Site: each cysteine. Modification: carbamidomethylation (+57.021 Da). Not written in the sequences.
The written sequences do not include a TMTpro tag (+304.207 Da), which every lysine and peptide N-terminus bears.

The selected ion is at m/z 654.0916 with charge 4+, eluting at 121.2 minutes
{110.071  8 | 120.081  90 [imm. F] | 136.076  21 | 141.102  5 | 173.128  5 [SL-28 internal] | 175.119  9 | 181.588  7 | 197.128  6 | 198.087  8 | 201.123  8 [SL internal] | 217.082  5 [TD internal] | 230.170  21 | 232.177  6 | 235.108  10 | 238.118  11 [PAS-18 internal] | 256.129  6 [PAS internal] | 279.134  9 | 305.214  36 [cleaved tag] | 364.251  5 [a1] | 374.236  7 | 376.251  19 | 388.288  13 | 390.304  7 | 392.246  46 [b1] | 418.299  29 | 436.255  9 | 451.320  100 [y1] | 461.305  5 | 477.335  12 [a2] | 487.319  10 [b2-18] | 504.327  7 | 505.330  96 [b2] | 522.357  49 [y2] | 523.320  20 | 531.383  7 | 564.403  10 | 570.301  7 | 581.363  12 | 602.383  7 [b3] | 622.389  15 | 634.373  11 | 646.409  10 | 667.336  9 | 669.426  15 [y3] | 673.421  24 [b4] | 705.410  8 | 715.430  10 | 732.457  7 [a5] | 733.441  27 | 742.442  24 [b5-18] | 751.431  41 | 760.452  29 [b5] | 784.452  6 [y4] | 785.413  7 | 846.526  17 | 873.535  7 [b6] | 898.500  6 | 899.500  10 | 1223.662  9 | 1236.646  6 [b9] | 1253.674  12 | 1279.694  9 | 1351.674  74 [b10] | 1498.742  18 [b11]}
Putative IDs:
1. SLPASLVEPDFVMTDFAK plus a calcium ion in place of two protons (+37.947 Da), site not determined - 90%
Protein match: Ubiquitin-like modifier-activating enzyme 1 (Uba1, Q02053)
Protein positions: 305-322
Neutral mass: 2612.337 Da

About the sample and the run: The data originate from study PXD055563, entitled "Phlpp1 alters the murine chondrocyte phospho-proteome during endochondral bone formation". Organism of origin: Mus musculus. Conditions of this sample: material: chondrocytes; extract: total protein (unenriched); fraction: 07. Proteolytic enzyme: trypsin. The spectra were recorded on Orbitrap Fusion Lumos.